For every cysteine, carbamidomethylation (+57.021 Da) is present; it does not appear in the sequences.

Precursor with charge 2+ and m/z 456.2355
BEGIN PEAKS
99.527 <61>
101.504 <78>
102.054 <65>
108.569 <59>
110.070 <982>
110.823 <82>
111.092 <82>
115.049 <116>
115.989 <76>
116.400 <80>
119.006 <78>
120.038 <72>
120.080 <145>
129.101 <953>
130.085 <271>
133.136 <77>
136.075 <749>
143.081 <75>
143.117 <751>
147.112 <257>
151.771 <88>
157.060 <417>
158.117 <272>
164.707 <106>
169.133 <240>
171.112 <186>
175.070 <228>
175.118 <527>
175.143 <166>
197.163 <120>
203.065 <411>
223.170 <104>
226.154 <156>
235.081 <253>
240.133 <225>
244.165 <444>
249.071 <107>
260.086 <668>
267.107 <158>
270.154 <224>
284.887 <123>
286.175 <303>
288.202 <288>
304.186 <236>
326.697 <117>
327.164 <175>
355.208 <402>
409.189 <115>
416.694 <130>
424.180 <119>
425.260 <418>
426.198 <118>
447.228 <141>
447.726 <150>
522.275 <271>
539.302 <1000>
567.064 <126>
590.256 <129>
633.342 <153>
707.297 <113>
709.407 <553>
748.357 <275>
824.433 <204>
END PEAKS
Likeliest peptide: SN[Deamidated]GLNHIR 99%
Elemental formula: C37H62N14O13
Mass error: -6.2 ppm
Share of listed intensity explained: 47%
Bond coverage: 7 of 7
Species: Flavobacterium johnsoniae
Neutral mass: 910.456 Da
Labelled peaks: {"Imm-H": 110.070, "int(GL-CO)": 143.117, "int(GL)": 171.112, "a2": 175.070, "y1": 175.118, "b2": 203.065, "b3": 260.086, "y4(2+)": 270.154, "y2": 288.202, "y5(2+)": 326.697, "y6(2+)": 355.208, "y3": 425.260, "p-H2O(2+)": 447.228, "p-NH3(2+)": 447.726, "y4-NH3": 522.275, "y4": 539.302, "y6": 709.407, "y7": 824.433}

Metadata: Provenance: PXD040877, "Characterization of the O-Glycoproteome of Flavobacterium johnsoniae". Organism of origin: Flavobacterium johnsoniae UW101. Experimental condition: strain: UW101; material: soluble fraction; extract: SDS-PAGE gel bands, trypsin digest. Digestion: trypsin. Instrument: Orbitrap Fusion Lumos.